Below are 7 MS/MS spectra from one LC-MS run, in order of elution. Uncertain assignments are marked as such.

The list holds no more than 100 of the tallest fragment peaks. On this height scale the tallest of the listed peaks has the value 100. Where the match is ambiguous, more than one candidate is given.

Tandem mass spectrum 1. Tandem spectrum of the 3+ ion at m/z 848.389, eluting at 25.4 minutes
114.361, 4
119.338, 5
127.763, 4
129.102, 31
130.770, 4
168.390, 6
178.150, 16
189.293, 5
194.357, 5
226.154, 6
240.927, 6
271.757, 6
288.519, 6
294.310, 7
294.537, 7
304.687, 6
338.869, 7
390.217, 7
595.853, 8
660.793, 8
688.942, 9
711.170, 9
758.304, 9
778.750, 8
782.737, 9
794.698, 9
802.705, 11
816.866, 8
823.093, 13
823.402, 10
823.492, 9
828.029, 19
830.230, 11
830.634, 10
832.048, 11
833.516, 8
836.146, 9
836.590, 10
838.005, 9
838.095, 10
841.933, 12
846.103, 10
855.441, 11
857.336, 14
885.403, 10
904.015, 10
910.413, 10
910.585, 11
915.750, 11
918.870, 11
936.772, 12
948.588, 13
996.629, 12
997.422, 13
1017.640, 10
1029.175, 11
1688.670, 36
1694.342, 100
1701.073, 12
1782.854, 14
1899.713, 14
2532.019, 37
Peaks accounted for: none made
Best match: no peptide assigned

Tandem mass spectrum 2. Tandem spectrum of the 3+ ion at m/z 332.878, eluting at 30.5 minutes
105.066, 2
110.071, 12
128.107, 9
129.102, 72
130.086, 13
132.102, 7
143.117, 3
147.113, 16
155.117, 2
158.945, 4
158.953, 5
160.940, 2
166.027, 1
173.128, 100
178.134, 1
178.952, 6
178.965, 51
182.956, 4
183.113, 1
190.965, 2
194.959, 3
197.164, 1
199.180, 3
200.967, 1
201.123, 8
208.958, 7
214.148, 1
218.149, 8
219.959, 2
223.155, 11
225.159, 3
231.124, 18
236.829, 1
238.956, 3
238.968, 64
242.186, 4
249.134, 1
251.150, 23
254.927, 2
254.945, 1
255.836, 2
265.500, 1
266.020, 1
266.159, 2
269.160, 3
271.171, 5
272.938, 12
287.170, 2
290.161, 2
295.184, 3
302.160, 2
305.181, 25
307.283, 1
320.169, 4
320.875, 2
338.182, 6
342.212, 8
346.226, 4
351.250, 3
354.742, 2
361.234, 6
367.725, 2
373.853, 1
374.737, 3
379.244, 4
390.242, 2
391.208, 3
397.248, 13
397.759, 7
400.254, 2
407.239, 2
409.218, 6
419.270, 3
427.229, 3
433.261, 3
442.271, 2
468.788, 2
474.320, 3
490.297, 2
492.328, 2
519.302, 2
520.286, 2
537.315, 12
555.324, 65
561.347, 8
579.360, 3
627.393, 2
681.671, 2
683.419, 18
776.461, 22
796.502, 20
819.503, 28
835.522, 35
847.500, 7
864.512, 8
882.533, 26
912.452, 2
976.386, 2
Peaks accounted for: 147.11 is y1 +K; 218.15 is y2 +A; 305.18 is y3 +S; 555.32 is y5 +HL; 683.42 is y6 +K; 342.21 is y6^2+; 796.50 is y7 +L; 201.12 is b2 +SI; 579.36 is b5 +LKH; 390.24 is b7^2+ +LS; 129.10 is y1-H2O; 130.09 is y1-NH3; 287.17 is y3-H2O; 400.25 is y4-H2O; 537.32 is y5-H2O; 269.16 is y5-H2O^2+; 183.11 is b2-H2O; 561.35 is b5-H2O; 173.13 is a2; 320.17 is internal HLS-H2O; 338.18 is internal HLS; 379.24 is internal LKH; 409.22 is internal HLSA; 492.33 is internal ILKH; 110.07 is Imm-H
Best match: SILKHLSAK
Confidence in the match: near certain, 99%

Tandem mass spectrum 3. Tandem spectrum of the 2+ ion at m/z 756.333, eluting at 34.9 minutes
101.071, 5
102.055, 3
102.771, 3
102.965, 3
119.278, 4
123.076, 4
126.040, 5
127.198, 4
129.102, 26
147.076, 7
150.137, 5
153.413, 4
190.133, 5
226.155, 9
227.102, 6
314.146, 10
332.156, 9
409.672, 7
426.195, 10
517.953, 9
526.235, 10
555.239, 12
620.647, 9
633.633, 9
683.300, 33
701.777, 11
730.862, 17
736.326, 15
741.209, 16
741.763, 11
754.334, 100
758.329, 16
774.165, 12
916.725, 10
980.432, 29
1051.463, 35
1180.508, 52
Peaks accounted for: 147.08 is y2 +GA; 332.16 is y4 +QG; 758.33 is y8; 683.30 is b7; 754.33 is b8 +A; 980.43 is b10 +PE; 1051.46 is b11 +A; 1180.51 is b12 +E; 314.15 is y4-H2O; 736.33 is b8-H2O; 227.10 is internal PE; 555.24 is internal PEAEQ; 101.07 is Imm-Q; 102.06 is Imm-E
Best match: PPAENSSAPEAEQGGA
Confidence in the match: very likely, 90%

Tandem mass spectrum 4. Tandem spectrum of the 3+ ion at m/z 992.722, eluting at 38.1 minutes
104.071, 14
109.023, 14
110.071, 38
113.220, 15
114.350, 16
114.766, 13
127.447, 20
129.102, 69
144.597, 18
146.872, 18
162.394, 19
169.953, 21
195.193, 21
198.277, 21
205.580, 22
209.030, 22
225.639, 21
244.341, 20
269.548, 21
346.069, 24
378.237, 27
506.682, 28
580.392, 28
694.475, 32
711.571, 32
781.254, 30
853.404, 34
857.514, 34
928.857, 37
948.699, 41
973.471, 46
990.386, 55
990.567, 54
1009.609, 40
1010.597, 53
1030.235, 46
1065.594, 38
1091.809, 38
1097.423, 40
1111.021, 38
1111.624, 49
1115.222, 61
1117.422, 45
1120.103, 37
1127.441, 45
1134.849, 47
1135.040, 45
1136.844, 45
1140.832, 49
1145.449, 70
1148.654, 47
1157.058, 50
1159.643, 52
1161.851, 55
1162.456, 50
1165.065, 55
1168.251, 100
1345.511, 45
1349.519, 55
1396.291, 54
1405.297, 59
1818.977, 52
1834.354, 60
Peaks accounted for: none made
Best match: unidentified

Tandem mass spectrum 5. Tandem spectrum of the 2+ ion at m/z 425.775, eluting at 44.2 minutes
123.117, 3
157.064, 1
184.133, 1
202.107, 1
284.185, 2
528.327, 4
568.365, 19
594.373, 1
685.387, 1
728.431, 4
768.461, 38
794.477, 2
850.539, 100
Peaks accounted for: none made
Best match: none found

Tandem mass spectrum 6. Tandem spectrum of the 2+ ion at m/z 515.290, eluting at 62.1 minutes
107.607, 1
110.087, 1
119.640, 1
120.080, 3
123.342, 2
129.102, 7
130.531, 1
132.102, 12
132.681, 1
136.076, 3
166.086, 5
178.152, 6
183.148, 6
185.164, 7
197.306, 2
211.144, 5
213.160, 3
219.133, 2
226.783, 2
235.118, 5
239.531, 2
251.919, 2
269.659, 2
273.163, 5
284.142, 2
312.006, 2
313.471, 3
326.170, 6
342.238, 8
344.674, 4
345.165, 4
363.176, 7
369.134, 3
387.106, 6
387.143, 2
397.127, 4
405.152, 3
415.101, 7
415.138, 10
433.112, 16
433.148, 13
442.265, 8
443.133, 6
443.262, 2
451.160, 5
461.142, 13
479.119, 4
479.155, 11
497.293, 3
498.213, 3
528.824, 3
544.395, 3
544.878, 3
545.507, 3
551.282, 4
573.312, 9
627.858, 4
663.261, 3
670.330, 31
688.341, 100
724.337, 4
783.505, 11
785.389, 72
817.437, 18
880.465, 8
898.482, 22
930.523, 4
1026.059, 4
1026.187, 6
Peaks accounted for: 132.10 is y1 +L; 342.24 is y3 +PL; 235.12 is b2 +HP; 363.18 is b3 +Q; 573.31 is b5 +PI; 688.34 is b6 +D; 344.67 is b6^2+; 785.39 is b7 +P; 898.48 is b8 +L; 345.17 is b3-H2O; 670.33 is b6-H2O; 880.47 is b8-H2O; 183.15 is internal PI-CO; 211.14 is internal PI; 326.17 is internal PID; 551.28 is internal PQPID
Best match: HPQPIDPLL
Confidence in the match: very likely, 90%

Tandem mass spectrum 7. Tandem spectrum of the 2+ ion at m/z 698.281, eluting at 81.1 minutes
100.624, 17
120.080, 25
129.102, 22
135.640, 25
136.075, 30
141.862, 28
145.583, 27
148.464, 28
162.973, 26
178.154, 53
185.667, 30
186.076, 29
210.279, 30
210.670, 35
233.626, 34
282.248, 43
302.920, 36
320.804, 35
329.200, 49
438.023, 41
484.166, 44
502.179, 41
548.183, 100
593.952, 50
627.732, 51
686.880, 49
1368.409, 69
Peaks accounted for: none made
Best match: unidentified

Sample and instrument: Sampled organism(s): Homo sapiens. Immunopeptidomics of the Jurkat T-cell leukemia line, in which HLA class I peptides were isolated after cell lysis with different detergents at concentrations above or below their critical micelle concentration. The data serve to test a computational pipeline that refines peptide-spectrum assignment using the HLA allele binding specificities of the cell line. Recorded for this sample: strain: Jurkat; material: cells; health: T-cell acute lymphoblastic leukemia; treatment: lysis with Triton X-100; dose: 0.113% (w/v); detergent concentration: high relative to critical micelle concentration; extract: HLA class I immunoprecipitation (W6/32); fraction: pooled odd fractions. The analysis was done without digesting the sample with a protease. The peptides were measured on Orbitrap Fusion Lumos.